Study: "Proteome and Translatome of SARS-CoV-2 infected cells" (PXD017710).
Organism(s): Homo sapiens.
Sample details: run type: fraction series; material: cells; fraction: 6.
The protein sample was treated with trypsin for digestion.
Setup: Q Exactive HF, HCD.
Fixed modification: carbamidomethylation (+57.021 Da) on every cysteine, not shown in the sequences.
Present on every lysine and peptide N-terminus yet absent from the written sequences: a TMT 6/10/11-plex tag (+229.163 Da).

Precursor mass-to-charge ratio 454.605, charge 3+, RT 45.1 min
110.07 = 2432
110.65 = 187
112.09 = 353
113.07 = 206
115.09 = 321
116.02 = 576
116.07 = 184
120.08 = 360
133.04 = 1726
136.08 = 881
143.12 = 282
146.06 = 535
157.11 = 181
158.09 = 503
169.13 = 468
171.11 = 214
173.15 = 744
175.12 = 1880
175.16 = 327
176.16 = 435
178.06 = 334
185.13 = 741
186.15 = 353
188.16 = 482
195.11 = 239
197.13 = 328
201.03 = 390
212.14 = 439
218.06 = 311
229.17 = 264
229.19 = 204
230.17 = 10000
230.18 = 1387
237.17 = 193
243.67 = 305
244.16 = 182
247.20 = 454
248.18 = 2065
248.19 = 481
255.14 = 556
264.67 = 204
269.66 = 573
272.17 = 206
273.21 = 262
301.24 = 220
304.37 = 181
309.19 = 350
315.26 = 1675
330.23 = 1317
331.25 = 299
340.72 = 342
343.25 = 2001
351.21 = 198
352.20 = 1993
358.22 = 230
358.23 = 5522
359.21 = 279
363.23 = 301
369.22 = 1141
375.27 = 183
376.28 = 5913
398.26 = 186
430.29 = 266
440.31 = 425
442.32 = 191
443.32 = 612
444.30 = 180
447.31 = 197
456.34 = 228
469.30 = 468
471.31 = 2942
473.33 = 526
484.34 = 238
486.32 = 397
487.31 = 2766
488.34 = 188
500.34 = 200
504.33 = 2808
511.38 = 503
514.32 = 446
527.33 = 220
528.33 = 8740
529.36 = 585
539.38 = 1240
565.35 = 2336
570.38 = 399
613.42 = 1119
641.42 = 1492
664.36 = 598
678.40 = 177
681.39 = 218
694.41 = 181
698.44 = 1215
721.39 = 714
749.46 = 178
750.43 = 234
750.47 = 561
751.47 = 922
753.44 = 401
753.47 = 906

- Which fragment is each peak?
  immonium C(cam) (133.04), intact tag (230.17), y2-NH3 2+ (244.16), a1 (330.23), b1 (358.23), y1 (376.28), a2 (443.32), b2 (471.31), y2-H2O (486.32), y2-NH3 (487.31), a3 (500.34), y2 (504.33), b3 (528.33), a4 (613.42), b4 (641.42), y3 (664.36), b5 (698.44), y4 (721.39)

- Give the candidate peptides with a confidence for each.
  QLGLGCQK
P(correct): 99%
Next best: none

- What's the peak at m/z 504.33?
  Ion y2 is the peak at m/z 504.33: the last 2 residues (QK), charge 1+.

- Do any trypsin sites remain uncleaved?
  It has none.

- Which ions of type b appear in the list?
  b1, b2, b3, b4 and b5.